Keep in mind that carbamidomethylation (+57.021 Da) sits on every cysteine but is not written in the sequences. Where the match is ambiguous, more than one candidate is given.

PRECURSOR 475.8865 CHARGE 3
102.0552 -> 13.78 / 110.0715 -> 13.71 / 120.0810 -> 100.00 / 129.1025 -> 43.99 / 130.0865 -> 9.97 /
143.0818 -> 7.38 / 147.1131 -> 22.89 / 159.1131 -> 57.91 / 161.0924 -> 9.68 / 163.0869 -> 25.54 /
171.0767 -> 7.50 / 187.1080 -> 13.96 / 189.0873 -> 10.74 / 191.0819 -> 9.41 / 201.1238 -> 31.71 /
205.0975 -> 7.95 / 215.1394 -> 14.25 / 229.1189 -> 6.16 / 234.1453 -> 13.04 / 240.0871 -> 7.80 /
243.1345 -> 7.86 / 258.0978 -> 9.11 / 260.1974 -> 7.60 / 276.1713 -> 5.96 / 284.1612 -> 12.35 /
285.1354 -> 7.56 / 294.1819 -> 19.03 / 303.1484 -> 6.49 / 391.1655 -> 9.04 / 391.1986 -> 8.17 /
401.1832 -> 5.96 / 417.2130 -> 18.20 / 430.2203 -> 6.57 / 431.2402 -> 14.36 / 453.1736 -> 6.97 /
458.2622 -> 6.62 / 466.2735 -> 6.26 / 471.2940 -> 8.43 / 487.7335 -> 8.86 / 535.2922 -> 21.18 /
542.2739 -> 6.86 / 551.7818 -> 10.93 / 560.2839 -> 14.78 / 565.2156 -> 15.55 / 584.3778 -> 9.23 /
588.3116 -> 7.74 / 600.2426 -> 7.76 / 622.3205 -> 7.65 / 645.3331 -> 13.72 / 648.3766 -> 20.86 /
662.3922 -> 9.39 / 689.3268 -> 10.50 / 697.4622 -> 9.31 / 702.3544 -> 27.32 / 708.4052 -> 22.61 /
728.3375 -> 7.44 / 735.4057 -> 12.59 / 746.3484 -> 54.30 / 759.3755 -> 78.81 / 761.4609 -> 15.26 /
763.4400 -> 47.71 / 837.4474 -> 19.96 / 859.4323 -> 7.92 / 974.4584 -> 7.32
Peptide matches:
* CYKDLY[Phospho]VSGLK (prob. 80%)
* CYKDLYVS[Phospho]GLK (prob. 20%)
Same sequence; the site is what is uncertain.
Observed mass: 1424.638 Da
Interpreted peaks (first sequence): 147.11 y1, 260.20 y2, 159.11 y3^2, 746.35 y6, 859.43 y7, 430.22 y7^2, 974.46 y8, 487.73 y8^2, 551.78 y9^2, 129.10 y1-H2O, 130.09 y1-NH3, 728.34 y6-H2O

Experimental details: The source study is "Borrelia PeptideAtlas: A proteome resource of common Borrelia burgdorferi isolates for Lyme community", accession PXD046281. The sample material stems from Borreliella burgdorferi.